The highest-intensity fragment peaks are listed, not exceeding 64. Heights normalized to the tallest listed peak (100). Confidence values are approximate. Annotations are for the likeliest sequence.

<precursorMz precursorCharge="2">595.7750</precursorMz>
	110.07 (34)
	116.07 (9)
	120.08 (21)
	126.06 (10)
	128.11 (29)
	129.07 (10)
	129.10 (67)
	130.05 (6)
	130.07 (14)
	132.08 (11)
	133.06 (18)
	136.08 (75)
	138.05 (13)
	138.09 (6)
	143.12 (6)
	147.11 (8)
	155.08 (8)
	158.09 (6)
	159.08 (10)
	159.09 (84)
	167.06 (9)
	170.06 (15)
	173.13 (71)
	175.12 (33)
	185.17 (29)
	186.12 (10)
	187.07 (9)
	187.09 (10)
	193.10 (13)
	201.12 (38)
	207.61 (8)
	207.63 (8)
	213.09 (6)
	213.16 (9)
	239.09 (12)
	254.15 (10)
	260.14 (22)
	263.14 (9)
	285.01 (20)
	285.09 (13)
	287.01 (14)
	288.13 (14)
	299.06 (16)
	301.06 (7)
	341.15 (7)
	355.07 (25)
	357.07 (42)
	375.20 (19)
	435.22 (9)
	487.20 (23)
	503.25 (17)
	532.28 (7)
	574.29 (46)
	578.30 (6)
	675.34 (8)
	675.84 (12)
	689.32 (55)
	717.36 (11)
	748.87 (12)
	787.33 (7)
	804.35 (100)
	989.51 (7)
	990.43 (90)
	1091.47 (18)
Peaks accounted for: y1-NH3 at 158.09; int DA-CO at 159.08; imm W at 159.09; a2 at 173.13; y1 at 175.12; int DA at 187.07; b2 at 201.12; int TW-CO at 260.14; int TW at 288.13; y3 at 375.20; y8-NH3++ at 487.20; y4 at 503.25; y5 at 574.29; y6 at 689.32; y7 at 804.35; y8 at 990.43; y9 at 1091.47
Candidate: VTWDDAQAER, 99%
Modified residues: none; Molecular formula: C50H75N15O19; Monoisotopic mass: 1189.5364 Da; Precursor error: -0.8 ppm; Matched intensity: 48%; Bond coverage: 8 of 9; Measured neutral mass: 1189.535 Da; Order taken from the database: A8-E9

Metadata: Enzymatic digestion was performed using trypsin. Measured on Q Exactive (HCD).